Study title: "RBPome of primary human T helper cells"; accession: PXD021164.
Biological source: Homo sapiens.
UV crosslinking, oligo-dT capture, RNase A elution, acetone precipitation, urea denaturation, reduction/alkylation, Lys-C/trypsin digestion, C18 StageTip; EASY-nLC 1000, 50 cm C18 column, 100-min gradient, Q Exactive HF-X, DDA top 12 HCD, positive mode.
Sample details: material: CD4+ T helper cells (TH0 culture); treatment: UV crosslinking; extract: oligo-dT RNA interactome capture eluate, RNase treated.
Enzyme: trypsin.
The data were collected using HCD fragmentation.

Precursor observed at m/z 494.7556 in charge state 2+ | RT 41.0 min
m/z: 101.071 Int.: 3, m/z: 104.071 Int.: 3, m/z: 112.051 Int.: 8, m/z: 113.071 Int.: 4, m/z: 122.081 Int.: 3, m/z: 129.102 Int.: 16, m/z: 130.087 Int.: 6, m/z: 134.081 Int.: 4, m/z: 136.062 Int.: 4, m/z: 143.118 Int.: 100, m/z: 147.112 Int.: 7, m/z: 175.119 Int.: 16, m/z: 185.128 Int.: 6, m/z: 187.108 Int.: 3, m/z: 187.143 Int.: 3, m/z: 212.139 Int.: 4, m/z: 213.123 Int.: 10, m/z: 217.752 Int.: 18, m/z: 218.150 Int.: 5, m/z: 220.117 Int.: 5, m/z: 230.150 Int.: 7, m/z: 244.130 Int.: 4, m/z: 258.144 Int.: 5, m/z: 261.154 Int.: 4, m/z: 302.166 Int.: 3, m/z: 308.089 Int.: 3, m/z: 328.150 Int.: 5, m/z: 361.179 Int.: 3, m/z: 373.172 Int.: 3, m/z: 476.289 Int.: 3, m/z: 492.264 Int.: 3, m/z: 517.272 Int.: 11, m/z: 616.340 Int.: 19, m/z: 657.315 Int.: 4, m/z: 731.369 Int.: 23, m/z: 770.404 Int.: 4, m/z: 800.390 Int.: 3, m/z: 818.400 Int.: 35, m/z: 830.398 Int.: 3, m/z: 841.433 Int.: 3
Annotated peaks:
mz,ion
143.12,a1
175.12,y1
230.15,a2
258.14,b2
373.17,b3
517.27,y4
616.34,y5
731.37,y6
800.39,y7-18
818.40,y7
Matches: {"(cam)-LSDVNVER": "80%"}